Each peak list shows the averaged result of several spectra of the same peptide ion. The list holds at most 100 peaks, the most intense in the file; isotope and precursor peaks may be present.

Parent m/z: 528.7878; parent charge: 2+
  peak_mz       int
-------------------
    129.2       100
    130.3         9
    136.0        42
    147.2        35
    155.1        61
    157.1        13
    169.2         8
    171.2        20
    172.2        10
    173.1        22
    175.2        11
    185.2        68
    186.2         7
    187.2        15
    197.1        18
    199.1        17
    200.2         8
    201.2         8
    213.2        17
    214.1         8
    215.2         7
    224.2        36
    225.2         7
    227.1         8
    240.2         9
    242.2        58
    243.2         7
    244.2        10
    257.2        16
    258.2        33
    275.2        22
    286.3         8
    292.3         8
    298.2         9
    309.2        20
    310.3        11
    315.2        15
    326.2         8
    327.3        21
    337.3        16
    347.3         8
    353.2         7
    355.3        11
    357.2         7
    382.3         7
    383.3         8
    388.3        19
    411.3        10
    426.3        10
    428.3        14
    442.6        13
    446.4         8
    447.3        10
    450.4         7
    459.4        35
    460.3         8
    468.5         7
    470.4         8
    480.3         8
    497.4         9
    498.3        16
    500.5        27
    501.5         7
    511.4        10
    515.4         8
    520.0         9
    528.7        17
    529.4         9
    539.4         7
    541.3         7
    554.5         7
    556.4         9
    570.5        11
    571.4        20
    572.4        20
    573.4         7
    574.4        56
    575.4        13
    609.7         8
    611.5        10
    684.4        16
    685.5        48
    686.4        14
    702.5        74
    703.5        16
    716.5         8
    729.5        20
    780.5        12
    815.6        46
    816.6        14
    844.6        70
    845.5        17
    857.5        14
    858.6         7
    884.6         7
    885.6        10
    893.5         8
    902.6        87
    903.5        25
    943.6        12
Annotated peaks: y1-H2O = 129.2 | y1 = 147.2 | b2 = 155.1 | b3-H2O = 224.2 | b3 = 242.2 | y2-H2O = 257.2 | y2-NH3 = 258.2 | y2 = 275.2 | a4 = 327.3 | b4-H2O = 337.3 | b4 = 355.3 | y3 = 388.3 | y4 = 459.4 | y4 M+1 = 460.3 | y9²⁺ = 500.5 | parent-H2O²⁺ = 520.0 | y5-H2O = 556.4 | y5 = 574.4 | y5 M+1 = 575.4 | y6-H2O = 684.4 | y6 = 702.5 | y6 M+1 = 703.5 | y7 = 815.6 | y7 M+1 = 816.6 | y8-H2O = 884.6 | y8-NH3 = 885.6 | b9-NH3 = 893.5 | y8 = 902.6 | y8 M+1 = 903.5
Possible peptides:
1. GPSLQDALQK	0.99
PTMs: none | Elemental formula: C45H77N13O16 | Calculated mass: 1055.5611 Da | Intensity explained: 48% | Backbone bonds with an ion: 9 of 9

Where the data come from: The specimen is from Zea mays. Fragmentation: HCD. Fragment masses are of low resolution, good to about 0.5 m/z.